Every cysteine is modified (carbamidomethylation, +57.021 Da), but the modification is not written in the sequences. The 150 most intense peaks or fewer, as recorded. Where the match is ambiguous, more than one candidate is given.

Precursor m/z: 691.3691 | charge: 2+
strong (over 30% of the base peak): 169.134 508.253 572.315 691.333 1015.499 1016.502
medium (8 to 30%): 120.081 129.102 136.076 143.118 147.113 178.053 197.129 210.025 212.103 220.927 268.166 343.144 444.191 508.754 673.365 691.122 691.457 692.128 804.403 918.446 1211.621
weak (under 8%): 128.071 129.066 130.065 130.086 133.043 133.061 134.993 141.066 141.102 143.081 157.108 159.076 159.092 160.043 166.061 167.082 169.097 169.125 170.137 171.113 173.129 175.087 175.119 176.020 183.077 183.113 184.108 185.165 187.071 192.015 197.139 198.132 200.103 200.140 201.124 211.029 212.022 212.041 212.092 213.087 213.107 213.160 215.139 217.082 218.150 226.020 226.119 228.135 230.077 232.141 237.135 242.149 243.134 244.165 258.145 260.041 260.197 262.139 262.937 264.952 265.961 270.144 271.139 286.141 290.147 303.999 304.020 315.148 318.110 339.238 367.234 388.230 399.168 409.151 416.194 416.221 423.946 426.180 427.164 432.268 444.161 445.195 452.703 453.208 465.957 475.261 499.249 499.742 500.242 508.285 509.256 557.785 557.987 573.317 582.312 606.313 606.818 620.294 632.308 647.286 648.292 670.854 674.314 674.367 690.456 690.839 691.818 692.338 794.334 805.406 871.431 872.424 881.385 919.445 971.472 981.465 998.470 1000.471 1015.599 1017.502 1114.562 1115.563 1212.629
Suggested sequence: AVPVPNMTPSGVGR - very strong
PTMs: none
Molecular formula: C59H100N18O18S
Theoretical neutral mass: 1380.7184 Da
Explained intensity: 62%
Protein match: Pyridoxal-dependent decarboxylase domain-containing protein 1 (PDXDC1, Q6P996)
Organism: Homo sapiens
Measured neutral mass: 1380.724 Da
Peak assignments:
a2	143.118
y1-H2O	157.108
VP-CO internal	169.134
VP-CO internal M+1	170.137
b2	171.113
y1	175.119
PN-CO internal	184.108
VP internal	197.129
VP internal M+1	198.132
PN internal	212.103
PN internal M+1	213.107
y2	232.141
b3	268.166
TPS internal	286.141
a4	339.238
PNM internal	343.144
b4	367.234
y4	388.230
PNMT internal	444.191
PNMT internal M+1	445.195
y5	475.261
y10-H2O++	499.249
y10-NH3++	499.742
y10-NH3++ M+1	500.242
y10++	508.253
y10++ M+1	508.754
y10++ M+2	509.256
y11++	557.785
y6	572.315
y6 M+1	573.317
y12++	606.313
y12++ M+1	606.818
y7	673.365
y7 M+1	674.367
y8	804.403
y8 M+1	805.406
y9	918.446
y9 M+1	919.445
y10-NH3	998.470
y10	1015.499
y10 M+1	1016.502
y10 M+2	1017.502
y11	1114.562
y11 M+1	1115.563
y12	1211.621
y12 M+1	1212.629

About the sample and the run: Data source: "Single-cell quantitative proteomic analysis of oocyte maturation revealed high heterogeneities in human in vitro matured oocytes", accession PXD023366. Taxon: Homo sapiens. Experimental condition: material: oocyte (single cell); time: germinal vesicle stage; treatment: none (immature). Digested with trypsin. Which instrument and fragmentation? Q Exactive HF and HCD.